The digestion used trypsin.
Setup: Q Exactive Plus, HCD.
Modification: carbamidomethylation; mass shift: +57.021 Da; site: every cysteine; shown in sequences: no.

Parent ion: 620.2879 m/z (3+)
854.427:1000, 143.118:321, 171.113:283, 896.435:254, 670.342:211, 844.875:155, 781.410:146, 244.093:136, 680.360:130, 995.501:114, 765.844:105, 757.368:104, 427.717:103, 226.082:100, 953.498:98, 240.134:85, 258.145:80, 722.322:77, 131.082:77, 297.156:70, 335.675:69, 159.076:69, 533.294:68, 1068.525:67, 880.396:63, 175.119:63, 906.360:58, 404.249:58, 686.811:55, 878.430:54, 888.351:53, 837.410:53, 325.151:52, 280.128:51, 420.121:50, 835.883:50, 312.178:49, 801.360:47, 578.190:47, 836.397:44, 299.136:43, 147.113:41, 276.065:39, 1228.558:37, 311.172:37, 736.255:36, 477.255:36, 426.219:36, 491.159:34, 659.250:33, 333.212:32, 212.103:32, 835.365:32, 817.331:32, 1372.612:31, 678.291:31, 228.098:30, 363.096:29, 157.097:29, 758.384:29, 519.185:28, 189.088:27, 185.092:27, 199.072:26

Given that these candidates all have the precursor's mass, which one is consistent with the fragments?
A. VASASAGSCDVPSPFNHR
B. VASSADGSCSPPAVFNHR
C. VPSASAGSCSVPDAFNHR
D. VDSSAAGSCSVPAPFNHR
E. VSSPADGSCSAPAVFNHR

Candidate A. b and y ions matched to peaks: 22 for A, 9 for B, 4 for C, 6 for D and 4 for E.

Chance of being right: 0.99
Peaks accounted for: {"int AS-28": 131.082, "a2": 143.118, "int PS-28": 157.097, "int AS": 159.076, "b2": 171.113, "y1": 175.119, "int PS": 185.092, "b3-18": 240.134, "b3": 258.145, "int CD": 276.065, "b4-18": 311.172, "y2": 312.178, "y5^2": 335.675, "int SCD": 363.096, "int GSCD": 420.121, "y3": 426.219, "y7^2": 427.717, "y8^2": 477.255, "y5": 670.342, "y12-17^2": 678.291, "y12^2": 686.811, "y13^2": 722.322, "y6": 757.368, "y14^2": 765.844, "y15^2": 801.360, "y16-18^2": 835.883, "y7-17": 837.410, "y16^2": 844.875, "y7": 854.427, "y17^2": 880.396, "b10-18": 888.351, "b10": 906.360, "y8": 953.498, "y9": 1068.525, "y10": 1228.558, "y12": 1372.612}